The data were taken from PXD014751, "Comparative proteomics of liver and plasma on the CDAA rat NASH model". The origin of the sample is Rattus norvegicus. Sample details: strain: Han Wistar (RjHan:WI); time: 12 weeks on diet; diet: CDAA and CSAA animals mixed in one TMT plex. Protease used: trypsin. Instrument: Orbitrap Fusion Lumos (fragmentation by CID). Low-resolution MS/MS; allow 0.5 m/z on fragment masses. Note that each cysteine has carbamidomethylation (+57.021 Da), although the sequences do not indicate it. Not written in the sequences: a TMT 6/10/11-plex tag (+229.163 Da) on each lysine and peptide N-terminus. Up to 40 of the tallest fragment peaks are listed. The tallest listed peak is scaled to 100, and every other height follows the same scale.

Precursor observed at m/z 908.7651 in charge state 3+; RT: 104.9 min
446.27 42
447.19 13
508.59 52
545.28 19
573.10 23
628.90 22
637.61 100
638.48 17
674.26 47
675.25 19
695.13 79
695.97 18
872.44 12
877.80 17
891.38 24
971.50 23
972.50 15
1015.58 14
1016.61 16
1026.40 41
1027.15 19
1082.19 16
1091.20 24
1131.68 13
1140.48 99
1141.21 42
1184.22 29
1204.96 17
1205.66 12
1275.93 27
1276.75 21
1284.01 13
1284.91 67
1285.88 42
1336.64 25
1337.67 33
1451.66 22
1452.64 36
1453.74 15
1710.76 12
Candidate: EGEEPTVYSDDEEPKDEAAR (confidence 99%)
Mods: only the fixed ones
Error: -3.0 ppm
Cleavages seen: 11 of 19
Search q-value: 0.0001
Peak annotations:
446.27 42 y4
447.19 13 y4 isotope
508.59 52 y7^2
545.28 19 b3
573.10 23 y8^2
628.90 22 n/a
637.61 100 y9^2
638.48 17 n/a
674.26 47 b4
675.25 19 b4 isotope
695.13 79 y10^2
695.97 18 n/a
872.44 12 b6
877.80 17 y13^2
891.38 24 n/a
971.50 23 b7
972.50 15 b7 isotope
1015.58 14 y7
1016.61 16 n/a
1026.40 41 y16^2
1027.15 19 n/a
1082.19 16 n/a
1091.20 24 n/a
1131.68 13 n/a
1140.48 99 b16^2
1141.21 42 n/a
1184.22 29 n/a
1204.96 17 b17^2
1205.66 12 n/a
1275.93 27 b19^2
1276.75 21 n/a
1284.01 13 n/a
1284.91 67 n/a
1285.88 42 n/a
1336.64 25 b10
1337.67 33 n/a
1451.66 22 b11
1452.64 36 n/a
1453.74 15 n/a
1710.76 12 n/a